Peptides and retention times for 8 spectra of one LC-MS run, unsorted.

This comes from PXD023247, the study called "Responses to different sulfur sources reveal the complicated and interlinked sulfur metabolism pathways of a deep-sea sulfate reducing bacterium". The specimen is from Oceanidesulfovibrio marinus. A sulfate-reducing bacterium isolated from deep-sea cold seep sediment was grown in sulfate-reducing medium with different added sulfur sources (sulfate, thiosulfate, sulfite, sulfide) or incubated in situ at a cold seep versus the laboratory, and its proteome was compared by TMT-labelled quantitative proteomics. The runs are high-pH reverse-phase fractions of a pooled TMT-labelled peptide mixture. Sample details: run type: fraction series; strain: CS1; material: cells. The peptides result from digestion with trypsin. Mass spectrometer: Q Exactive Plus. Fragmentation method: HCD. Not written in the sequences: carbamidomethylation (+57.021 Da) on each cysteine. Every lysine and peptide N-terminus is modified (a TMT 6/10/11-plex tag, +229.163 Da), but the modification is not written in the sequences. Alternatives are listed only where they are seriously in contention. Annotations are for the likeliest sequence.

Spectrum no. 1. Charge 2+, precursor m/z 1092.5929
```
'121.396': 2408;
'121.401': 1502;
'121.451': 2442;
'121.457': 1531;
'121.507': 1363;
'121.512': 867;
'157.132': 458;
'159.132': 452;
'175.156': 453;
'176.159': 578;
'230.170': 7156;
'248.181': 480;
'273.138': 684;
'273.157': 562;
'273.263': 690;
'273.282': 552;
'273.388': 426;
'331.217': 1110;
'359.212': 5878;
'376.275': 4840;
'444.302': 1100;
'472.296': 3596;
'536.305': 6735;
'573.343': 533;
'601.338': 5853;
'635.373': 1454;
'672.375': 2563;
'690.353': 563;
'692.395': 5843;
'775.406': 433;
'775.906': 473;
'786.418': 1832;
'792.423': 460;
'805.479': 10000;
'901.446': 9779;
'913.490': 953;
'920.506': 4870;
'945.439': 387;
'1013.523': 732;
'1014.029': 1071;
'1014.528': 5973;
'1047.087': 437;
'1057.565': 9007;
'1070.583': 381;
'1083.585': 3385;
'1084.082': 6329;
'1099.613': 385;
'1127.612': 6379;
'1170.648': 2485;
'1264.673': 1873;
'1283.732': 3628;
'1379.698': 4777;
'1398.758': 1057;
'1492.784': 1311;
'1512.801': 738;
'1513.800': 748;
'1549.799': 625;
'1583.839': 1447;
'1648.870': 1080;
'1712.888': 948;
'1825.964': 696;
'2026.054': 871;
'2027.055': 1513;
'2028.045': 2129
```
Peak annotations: 376.275 = y1; 536.305 = y2; 635.373 = y3; 692.395 = y4; 805.479 = y5; 920.506 = y6; 1057.565 = y7; 1170.648 = y8; 1283.732 = y9; 1398.758 = y10; 1512.801 = y11; 1583.839 = y12; 792.423 = y12^2; 1712.888 = y13; 1825.964 = y14; 913.490 = y14^2; 359.212 = b1; 472.296 = b2; 601.338 = b3; 672.375 = b4; 786.418 = b5; 901.446 = b6; 1014.528 = b7; 1127.612 = b8; 1264.673 = b9; 1379.698 = b10; 690.353 = b10^2; 1492.784 = b11; 1549.799 = b12; 775.406 = b12^2; 1648.870 = b13; 331.217 = a1; 444.302 = a2; 573.343 = a3; 1099.613 = a8; 1083.585 = precursor-H2O^2; 1084.082 = precursor-NH3^2; 230.170 = whole tag; 775.906 = b12^2 iso1; 1513.800 = y11 iso1
Hits: {"EIEANDLIHDLGVCK": "99%"}
RT: 46.7 min

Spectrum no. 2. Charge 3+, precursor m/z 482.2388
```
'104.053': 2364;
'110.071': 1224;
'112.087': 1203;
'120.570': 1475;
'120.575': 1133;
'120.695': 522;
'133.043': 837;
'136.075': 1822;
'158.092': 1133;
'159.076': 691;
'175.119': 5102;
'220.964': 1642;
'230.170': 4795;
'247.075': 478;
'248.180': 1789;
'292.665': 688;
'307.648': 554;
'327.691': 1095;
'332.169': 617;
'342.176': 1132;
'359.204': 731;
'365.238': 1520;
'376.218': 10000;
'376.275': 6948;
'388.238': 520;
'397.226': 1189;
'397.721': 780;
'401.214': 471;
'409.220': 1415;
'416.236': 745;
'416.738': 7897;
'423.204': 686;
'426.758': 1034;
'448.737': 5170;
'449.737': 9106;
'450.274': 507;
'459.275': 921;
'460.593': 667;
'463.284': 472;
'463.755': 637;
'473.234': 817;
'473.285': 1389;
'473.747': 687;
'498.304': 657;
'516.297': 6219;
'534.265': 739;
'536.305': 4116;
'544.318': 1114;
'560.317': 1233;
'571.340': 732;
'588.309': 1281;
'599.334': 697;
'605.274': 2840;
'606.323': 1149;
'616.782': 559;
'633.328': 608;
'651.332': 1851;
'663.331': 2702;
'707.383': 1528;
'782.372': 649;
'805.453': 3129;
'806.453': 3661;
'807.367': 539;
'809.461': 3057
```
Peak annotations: 376.275 = y1; 536.305 = y2; 651.332 = y3; 782.372 = y4; 388.238 = b2; 459.275 = b3; 516.297 = b4; 663.331 = b5; 599.334 = b5-CH4SO; 104.053 = imm(M); 133.043 = imm(C(cam)); 230.170 = whole tag
Hits: {"TGAGM[Oxidation]MDCK": "99%"}
RT: 15.4 min

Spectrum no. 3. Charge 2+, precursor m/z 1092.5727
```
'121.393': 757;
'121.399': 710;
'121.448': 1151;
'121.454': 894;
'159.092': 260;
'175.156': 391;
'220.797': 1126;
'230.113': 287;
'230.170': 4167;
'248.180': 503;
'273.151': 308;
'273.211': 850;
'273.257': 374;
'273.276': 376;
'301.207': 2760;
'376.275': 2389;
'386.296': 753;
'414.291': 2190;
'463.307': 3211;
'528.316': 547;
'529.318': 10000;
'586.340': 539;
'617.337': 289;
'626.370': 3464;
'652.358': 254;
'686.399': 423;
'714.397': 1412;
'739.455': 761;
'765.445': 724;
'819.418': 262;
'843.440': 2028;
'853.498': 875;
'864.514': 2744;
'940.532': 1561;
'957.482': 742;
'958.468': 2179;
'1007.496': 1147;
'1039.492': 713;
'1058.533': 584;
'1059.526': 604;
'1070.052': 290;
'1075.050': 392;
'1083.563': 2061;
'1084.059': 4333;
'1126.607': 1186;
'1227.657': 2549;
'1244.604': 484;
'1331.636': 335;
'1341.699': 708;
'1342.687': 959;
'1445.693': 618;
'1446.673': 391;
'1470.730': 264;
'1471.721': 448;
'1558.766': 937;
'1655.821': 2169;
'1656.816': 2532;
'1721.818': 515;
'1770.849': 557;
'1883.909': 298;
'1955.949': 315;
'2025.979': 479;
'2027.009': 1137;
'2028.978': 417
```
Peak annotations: 376.275 = y1; 463.307 = y2; 626.370 = y3; 739.455 = y4; 853.498 = y5; 940.532 = y6; 1126.607 = y7; 1227.657 = y8; 1341.699 = y9; 1470.730 = y10; 1655.821 = y12; 1770.849 = y13; 301.207 = b1; 414.291 = b2; 529.318 = b3; 586.340 = b4; 714.397 = b5; 843.440 = b6; 957.482 = b7; 1058.533 = b8; 1244.604 = b9; 1331.636 = b10; 1445.693 = b11; 1558.766 = b12; 1721.818 = b13; 273.211 = a1; 386.296 = a2; 686.399 = a5; 1083.563 = precursor-H2O^2; 1084.059 = precursor-NH3^2; 159.092 = imm(W); 230.170 = whole tag; 1471.721 = y10 iso1; 1656.816 = y12 iso1
Hits: {"AIDGQENTWSNIYSK": "99%"}
RT: 38.3 min

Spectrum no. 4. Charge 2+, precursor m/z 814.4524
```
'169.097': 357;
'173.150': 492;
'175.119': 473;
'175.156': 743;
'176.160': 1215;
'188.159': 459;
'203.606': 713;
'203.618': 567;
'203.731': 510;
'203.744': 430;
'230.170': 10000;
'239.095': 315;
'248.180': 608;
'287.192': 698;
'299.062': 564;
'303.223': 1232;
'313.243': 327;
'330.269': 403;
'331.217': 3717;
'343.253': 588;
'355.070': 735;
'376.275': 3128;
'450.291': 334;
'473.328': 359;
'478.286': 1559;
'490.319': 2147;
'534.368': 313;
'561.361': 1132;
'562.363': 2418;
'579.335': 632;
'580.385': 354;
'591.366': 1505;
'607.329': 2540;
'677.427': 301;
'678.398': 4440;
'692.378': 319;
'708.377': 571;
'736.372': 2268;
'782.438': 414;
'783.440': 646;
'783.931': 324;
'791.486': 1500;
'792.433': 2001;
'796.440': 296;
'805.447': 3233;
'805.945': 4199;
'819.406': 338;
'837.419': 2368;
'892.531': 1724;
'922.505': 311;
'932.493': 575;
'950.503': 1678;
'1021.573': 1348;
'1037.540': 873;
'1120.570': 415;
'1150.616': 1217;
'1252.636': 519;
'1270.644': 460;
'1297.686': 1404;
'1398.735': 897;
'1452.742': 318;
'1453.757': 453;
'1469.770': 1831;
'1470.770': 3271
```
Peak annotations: 376.275 = y1; 490.319 = y2; 591.366 = y3; 678.398 = y4; 791.486 = y5; 892.531 = y6; 1021.573 = y7; 1150.616 = y8; 1297.686 = y9; 331.217 = b1; 478.286 = b2; 607.329 = b3; 736.372 = b4; 837.419 = b5; 950.503 = b6; 1037.540 = b7; 1252.636 = b9; 819.406 = b5-H2O; 932.493 = b6-H2O; 1120.570 = b8-H2O; 303.223 = a1; 450.291 = a2; 579.335 = a3; 708.377 = a4; 922.505 = a6; 805.447 = precursor-H2O^2; 805.945 = precursor-NH3^2; 230.170 = whole tag
Hits: {"TFEETISTNK": "99%"}
RT: 30.0 min

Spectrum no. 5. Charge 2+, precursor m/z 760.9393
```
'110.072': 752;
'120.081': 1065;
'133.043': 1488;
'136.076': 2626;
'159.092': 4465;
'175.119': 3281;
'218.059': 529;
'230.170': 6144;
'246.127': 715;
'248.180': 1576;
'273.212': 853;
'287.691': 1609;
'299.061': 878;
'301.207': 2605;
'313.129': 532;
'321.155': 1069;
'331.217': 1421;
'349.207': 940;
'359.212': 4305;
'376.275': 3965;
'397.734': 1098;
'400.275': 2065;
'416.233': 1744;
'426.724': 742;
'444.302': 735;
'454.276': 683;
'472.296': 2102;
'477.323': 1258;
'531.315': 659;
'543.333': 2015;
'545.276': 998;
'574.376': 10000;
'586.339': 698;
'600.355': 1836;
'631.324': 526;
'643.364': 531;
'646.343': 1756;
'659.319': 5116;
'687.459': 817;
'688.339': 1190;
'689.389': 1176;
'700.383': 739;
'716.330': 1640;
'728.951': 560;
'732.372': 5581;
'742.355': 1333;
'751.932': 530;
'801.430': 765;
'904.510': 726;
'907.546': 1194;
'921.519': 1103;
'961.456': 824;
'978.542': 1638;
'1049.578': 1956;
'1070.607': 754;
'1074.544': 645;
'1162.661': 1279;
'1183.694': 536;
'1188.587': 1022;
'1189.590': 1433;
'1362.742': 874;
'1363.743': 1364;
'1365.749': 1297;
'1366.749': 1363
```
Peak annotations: 175.119 = y1; 921.519 = y7; 978.542 = y8; 1049.578 = y9; 1162.661 = y10; 359.212 = b1; 472.296 = b2; 543.333 = b3; 600.355 = b4; 907.546 = b7; 1070.607 = b8; 1183.694 = b9; 321.155 = y2-NH3; 331.217 = a1; 444.302 = a2; 751.932 = precursor-H2O^2; 136.076 = imm(Y); 230.170 = whole tag
Hits: {"EIAGPPLYLYR": "99%"}
Probably co-isolated: ENLGGTCLNWGCIPTK (3+, m/z 760.06): 376.275 = y1; 477.323 = y2; 574.376 = y3; 586.339 = b3; 643.364 = b4; 687.459 = y4; 700.383 = b5; 801.430 = b6; 904.510 = y6; 961.456 = b7; 1074.544 = b8; 1188.587 = b9
RT: 45.1 min

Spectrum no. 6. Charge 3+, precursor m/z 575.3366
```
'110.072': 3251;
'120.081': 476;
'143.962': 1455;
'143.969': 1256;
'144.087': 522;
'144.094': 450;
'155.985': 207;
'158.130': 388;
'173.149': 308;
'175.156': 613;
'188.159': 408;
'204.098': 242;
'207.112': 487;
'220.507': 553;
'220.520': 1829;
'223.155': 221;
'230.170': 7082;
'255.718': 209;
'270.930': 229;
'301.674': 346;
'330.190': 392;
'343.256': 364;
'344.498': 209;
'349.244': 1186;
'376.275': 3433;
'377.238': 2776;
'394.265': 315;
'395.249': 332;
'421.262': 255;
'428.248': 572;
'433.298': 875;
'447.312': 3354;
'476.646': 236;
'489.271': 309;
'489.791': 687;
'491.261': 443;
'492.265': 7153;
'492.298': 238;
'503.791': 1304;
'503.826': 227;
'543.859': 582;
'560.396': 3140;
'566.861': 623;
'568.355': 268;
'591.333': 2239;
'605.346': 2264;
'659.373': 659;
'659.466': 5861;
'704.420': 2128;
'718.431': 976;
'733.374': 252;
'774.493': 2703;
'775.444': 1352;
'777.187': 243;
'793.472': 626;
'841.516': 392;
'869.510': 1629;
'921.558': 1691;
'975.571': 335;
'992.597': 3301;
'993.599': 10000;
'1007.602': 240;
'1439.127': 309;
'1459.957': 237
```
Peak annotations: 376.275 = y1; 433.298 = y2; 605.346 = y4; 718.431 = y5; 428.248 = y6^2; 489.271 = b2; 659.373 = b4; 869.510 = b6; 503.791 = b7^2; 841.516 = a6; 110.072 = imm(H); 230.170 = whole tag
Hits: {"MQIGPIHIGDGK": "99%"}
RT: 41.8 min

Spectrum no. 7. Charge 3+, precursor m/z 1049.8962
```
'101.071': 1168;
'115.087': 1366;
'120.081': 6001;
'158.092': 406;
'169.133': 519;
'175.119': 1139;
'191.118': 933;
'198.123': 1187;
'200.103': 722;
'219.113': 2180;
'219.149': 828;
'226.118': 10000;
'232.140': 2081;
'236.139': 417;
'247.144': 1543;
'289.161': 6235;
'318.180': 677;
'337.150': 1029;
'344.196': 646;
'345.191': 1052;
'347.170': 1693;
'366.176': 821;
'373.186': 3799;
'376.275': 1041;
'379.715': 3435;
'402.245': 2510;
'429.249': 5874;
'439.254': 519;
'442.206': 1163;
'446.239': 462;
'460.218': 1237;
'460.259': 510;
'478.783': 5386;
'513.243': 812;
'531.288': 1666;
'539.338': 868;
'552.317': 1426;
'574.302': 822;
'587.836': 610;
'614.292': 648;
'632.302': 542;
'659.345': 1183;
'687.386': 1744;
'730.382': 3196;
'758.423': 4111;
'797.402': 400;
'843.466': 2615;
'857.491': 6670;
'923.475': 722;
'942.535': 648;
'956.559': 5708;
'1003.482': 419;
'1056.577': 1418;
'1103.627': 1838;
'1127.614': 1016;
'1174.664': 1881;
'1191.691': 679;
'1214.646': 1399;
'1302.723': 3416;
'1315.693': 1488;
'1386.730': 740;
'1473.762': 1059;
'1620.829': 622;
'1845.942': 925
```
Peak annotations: 175.119 = y1; 232.140 = y2; 289.161 = y3; 402.245 = y4; 531.288 = y5; 659.345 = y6; 730.382 = y7; 843.466 = y8; 942.535 = y9; 1056.577 = y10; 1127.614 = y11; 1214.646 = y12; 1315.693 = y13; 1386.730 = y14; 1473.762 = y15; 1620.829 = y16; 1845.942 = y18; 923.475 = y18^2; 460.259 = b2; 574.302 = b3; 687.386 = b4; 758.423 = b5; 857.491 = b6; 956.559 = b7; 1103.627 = b8; 1174.664 = b9; 1302.723 = b10; 158.092 = y1-NH3; 191.118 = int FA-CO; 198.123 = int QP-CO; 200.103 = int AQ; 219.113 = int FA; 219.149 = int VF-CO; 226.118 = int QP; 247.144 = int VF; 318.180 = int VFA; 347.170 = int FAQ; 373.186 = int PQF; 446.239 = int VFAQ; 460.218 = int PQFS; 632.302 = int PQFSAT; 101.071 = imm(Q); 120.081 = imm(F)
Hits: {"TENIAVVFAQPQFSATSANVIAQEIGGR": "99%"}
RT: 56.7 min

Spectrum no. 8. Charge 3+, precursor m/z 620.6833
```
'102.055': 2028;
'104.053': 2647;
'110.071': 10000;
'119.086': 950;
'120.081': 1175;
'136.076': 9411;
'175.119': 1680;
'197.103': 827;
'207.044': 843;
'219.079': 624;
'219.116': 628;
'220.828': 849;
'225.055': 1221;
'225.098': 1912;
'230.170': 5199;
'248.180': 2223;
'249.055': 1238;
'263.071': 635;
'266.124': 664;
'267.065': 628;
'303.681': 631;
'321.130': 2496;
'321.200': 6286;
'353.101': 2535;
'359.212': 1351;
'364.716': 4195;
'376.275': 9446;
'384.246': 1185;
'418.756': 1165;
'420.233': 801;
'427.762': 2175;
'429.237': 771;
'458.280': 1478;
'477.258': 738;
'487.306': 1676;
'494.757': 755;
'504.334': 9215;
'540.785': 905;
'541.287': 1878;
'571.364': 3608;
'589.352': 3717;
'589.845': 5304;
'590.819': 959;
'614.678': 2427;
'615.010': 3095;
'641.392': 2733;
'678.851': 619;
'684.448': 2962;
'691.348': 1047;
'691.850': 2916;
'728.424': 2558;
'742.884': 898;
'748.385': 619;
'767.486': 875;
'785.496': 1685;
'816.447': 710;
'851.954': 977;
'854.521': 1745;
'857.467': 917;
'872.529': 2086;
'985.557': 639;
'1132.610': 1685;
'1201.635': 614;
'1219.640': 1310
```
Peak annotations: 376.275 = y1; 504.334 = y2; 641.392 = y3; 321.200 = y3^2; 728.424 = y4; 364.716 = y4^2; 857.467 = y5; 429.237 = y5^2; 494.757 = y6^2; 359.212 = b1; 458.280 = b2; 571.364 = b3; 684.448 = b4; 785.496 = b5; 872.529 = b6; 1132.610 = b8; 1219.640 = b9; 678.851 = b10^2; 742.884 = b11^2; 487.306 = y2-NH3; 420.233 = y5-H2O^2; 767.486 = b5-H2O; 854.521 = b6-H2O; 985.557 = b7-H2O; 1201.635 = b9-H2O; 614.678 = precursor-H2O^3; 615.010 = precursor-NH3^3; 197.103 = int SH-CO; 219.079 = int SM; 225.098 = int SH; 266.124 = int HQ; 102.055 = imm(E); 104.053 = imm(M); 110.071 = imm(H); 230.170 = whole tag
Hits: {"EVLLTSMESHQK": "99%"}
RT: 32.9 min